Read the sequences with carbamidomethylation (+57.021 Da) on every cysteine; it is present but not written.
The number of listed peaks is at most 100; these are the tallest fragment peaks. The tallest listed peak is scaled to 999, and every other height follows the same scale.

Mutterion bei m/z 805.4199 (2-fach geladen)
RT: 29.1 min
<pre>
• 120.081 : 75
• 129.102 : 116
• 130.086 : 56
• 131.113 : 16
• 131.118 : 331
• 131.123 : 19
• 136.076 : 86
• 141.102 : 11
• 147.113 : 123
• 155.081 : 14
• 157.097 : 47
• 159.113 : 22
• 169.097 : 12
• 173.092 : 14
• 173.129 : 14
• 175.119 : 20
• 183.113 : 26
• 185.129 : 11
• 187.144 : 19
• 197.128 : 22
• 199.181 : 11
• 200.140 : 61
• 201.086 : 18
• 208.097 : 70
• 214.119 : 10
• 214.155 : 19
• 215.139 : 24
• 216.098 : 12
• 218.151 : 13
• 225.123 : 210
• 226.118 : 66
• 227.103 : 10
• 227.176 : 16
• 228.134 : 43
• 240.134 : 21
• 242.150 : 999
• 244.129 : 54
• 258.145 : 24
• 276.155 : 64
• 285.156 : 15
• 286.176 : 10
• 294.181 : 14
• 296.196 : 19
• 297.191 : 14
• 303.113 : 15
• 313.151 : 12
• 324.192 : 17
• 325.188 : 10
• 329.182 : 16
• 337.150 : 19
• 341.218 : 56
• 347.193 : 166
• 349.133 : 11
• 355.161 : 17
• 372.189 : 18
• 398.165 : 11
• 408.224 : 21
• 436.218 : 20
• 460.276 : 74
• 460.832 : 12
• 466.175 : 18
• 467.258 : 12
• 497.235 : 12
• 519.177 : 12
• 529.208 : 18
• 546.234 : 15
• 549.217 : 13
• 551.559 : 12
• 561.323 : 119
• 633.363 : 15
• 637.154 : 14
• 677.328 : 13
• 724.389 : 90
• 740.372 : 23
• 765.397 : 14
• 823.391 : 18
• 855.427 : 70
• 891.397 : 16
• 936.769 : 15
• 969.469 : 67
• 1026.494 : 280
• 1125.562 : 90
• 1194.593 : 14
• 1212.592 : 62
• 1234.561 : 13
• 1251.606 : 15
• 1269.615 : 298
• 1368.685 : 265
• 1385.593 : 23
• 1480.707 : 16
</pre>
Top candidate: LQVGSVGNMYTIAEK
Confidence: 99%
Modifications: none | Explained intensity: 77% | Bond coverage: 13 of 14 | Source protein: UPF0033 domain-containing protein (COPRO5265_0211, B5Y733) | Protein positions: 186-200 | Order not fixed by the main ion series: L1-Q2
Assigned peaks: 147.113 (y1); 276.155 (y2); 347.193 (y3); 460.276 (y4); 561.323 (y5); 724.389 (y6); 855.427 (y7); 969.469 (y8); 1026.494 (y9); 1125.562 (y10); 1212.592 (y11); 1269.615 (y12); 1368.685 (y13); 242.150 (b2); 341.218 (b3); 129.102 (y1-H2O); 130.086 (y1-NH3); 258.145 (y2-H2O); 329.182 (y3-H2O); 1194.593 (y11-H2O); 1251.606 (y12-H2O); 225.123 (b2-NH3); 324.192 (b3-NH3); 467.258 (b5-H2O); 214.155 (a2); 157.097 (int VG); 173.092 (int AE-CO); 185.129 (int IA); 187.144 (int TI-CO); 197.128 (int TI-H2O); 200.140 (int QV-CO); 201.086 (int AE); 215.139 (int TI); 226.118 (int VGS-H2O); 228.134 (int QV); 244.129 (int VGS); 285.156 (int QVG); 286.176 (int TIA); 303.113 (int GNM); 372.189 (int QVGS); 466.175 (int GNMY); 136.076 (imm. Y)

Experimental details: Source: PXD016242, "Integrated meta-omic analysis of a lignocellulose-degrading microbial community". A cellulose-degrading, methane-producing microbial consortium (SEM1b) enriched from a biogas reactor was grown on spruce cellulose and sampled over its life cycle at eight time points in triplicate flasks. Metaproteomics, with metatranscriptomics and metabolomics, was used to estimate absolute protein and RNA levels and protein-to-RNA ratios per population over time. Sample details: organism: SEM1b microbial consortium (Ruminiclostridium thermocellum, Coprothermobacter proteolyticus, Methanothermobacter thermautotrophicus and others); material: cells from culture; medium: spruce cellulose medium; time: 13 h. Digestion enzyme: trypsin. These are HCD spectra acquired on Q Exactive.